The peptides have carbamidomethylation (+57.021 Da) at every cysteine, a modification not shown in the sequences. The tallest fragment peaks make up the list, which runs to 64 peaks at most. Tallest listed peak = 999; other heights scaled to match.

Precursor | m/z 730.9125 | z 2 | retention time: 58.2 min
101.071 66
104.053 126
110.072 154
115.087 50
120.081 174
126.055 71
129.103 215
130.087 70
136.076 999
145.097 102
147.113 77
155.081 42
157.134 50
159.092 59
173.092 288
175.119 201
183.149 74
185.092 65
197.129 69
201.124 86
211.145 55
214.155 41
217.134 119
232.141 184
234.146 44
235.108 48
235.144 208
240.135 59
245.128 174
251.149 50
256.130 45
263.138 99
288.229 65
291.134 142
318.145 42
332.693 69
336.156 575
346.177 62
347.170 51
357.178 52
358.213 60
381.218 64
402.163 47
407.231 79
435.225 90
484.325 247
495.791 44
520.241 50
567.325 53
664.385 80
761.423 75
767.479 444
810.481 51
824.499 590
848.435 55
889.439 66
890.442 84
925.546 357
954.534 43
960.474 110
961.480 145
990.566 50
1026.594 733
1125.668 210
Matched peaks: 175.119 y1; 484.325 y4; 767.479 y7; 824.499 y8; 925.546 y9; 1026.594 y10; 1125.668 y11; 173.092 b2; 336.156 b3; 435.225 b4; 155.081 b2-H2O; 318.145 b3-H2O; 145.097 a2; 407.231 a4; 185.092 int. PS; 197.129 int. VP; 201.124 int. VT; 235.108 int. AY; 235.144 int. YV-CO; 256.130 int. TGP; 263.138 int. YV; 357.178 int. TTGP; 136.076 Imm-Y
First choice: TAYVTTGPSVPVLR [high]
Elemental formula: C66H109N17O20; Precursor mass error: +4.8 ppm; Share of listed intensity explained: 63%; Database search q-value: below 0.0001; Species: Myxococcus xanthus; Precursor neutral mass: 1459.810 Da

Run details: Sample origin: Myxococcus xanthus DK 1622. For digestion, trypsin was used. MS used: Q Exactive.